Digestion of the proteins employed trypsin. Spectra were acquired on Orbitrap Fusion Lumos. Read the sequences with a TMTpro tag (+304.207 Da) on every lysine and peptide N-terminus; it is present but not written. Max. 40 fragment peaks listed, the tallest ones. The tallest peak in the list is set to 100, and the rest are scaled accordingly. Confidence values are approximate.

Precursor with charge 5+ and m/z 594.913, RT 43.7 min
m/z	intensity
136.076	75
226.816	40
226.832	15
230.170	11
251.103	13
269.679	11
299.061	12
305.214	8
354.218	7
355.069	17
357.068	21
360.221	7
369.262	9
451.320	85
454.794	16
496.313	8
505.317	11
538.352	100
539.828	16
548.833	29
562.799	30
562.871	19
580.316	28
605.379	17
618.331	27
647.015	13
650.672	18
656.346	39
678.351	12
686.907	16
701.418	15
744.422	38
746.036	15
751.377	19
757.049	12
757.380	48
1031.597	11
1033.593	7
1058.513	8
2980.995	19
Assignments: y1 451.320; y2 538.352; y2^2+ 269.679; y3 701.418; b1^2+ 369.262; b3^2+ 454.794; b4^2+ 505.317; b5^2+ 548.833; b6^2+ 605.379; b7^2+ 686.907; b8^2+ 744.422; b10^3+ 580.316; b11^3+ 618.331; b12^3+ 656.346; b15^3+ 757.380; b4-H2O^2+ 496.313; b5-H2O^2+ 539.828; int(YS) 251.103; imm(Y) 136.076; intact tag 305.214
Best hit: KGNTSLYDHNNNTSDYSK - 99%
PTMs: only the fixed ones; Share of listed intensity explained: 66%; Bond coverage: 13 of 17; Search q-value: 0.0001; Observed mass: 2969.529 Da; Residues whose order the peaks leave open: G2-N3, H9-N10, T13-D15